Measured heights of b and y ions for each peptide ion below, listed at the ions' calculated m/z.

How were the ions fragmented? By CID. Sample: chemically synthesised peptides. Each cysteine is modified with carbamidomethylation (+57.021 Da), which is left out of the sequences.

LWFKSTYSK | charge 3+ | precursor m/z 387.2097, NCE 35
300.17=18 b2
357.20=1 y6^2+
397.21=1 y3
430.73=100 y7^2+
498.26=1 y4
523.77=52 y8^2+
585.29=5 y5

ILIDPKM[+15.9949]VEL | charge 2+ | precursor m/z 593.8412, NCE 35
227.18=19 b2
261.14=3 y2
340.26=10 b3
340.72=2 b6^2+
360.21=1 y3
366.70=3 y6^2+
414.24=2 b7^2+
455.29=18 b4
463.77=9 b8^2+
480.76=22 y8^2+
507.25=2 y4
528.29=100 b9^2+
537.30=10 y9^2+
552.34=2 b5
680.43=1 b6
732.40=30 y6
827.47=4 b7
847.42=28 y7
926.54=23 b8
960.51=38 y8
1055.58=24 b9
1073.59=2 y9

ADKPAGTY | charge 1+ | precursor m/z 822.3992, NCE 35
283.13=2 y2
315.17=2 b3
340.15=2 y3
412.22=4 b4
483.26=8 b5
508.24=100 y5
540.28=11 b6
636.34=34 y6
641.33=31 b7
751.36=1 y7

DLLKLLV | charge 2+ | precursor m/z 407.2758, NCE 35
118.09=3 y1
229.12=43 b2
231.17=2 y2
342.20=12 b3
344.25=2 y3
348.74=6 b6^2+
470.30=2 b4
472.35=21 y4
583.38=3 b5
585.43=100 y5
696.47=31 b6

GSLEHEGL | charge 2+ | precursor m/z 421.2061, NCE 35
132.10=7 y1
145.06=15 b2
189.12=8 y2
258.14=5 b3
318.17=5 y3
349.18=100 y6^2+
355.66=10 b7^2+
387.19=11 b4
392.70=25 y7^2+
455.22=31 y4
524.25=11 b5
584.27=63 y5
653.29=15 b6
697.35=62 y6
710.31=31 b7

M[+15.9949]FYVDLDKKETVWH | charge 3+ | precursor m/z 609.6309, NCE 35
295.11=5 b2
342.16=5 y2
400.21=4 y6^2+
441.22=3 y3
458.17=15 b3
464.26=39 y7^2+
521.77=3 y8^2+
542.27=4 y4
557.24=4 b4
578.31=27 y9^2+
635.82=11 y10^2+
643.31=4 b10^2+
671.31=7 y5
672.27=5 b5
685.36=43 y11^2+
743.37=4 b12^2+
766.89=100 y12^2+
785.35=3 b6
799.41=4 y6
836.41=15 b13^2+
840.43=19 y13^2+
900.38=5 b7
1028.48=1 b8

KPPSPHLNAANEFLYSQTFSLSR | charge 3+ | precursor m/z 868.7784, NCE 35
262.15=2 y2
355.70=1 y6^2+
375.24=7 y3
410.24=2 b4
462.27=15 y4
463.24=4 y8^2+
471.76=1 b9^2+
507.29=3 b5
544.77=3 y9^2+
564.30=7 b11^2+
609.34=20 y5
628.82=12 b12^2+
644.35=2 b6
674.85=3 y11^2+
702.36=33 b13^2+
710.38=22 y6
739.37=1 y12^2+
757.44=2 b7
758.90=100 b14^2+
796.39=4 y13^2+
831.91=13 y14^2+
838.44=17 y7
840.43=85 b15^2+
883.95=21 b16^2+
924.45=2 y16^2+
925.47=47 y8
942.52=1 b9
947.98=36 b17^2+
980.99=2 y17^2+
998.50=34 b18^2+
1013.55=4 b10
1049.52=2 y18^2+
1072.03=26 b19^2+
1088.54=52 y9
1115.55=18 b20^2+
1127.60=1 b11
1141.56=1 y20^2+
1172.09=36 b21^2+
1190.09=20 y21^2+
1201.62=14 y10
1215.61=16 b22^2+
1238.62=4 y22^2+
1256.64=4 b12
1348.69=5 y11
1403.71=1 b13
1477.73=1 y12
1516.79=1 b14

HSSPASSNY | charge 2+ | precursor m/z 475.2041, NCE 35
182.08=43 y1
225.10=4 b2
284.13=13 b6^2+
296.12=36 y2
312.13=10 b3
327.65=5 b7^2+
383.16=27 y3
384.67=18 b8^2+
409.18=3 b4
470.19=2 y4
480.22=18 b5
541.23=3 y5
567.25=74 b6
638.28=8 y6
654.28=38 b7
768.33=100 b8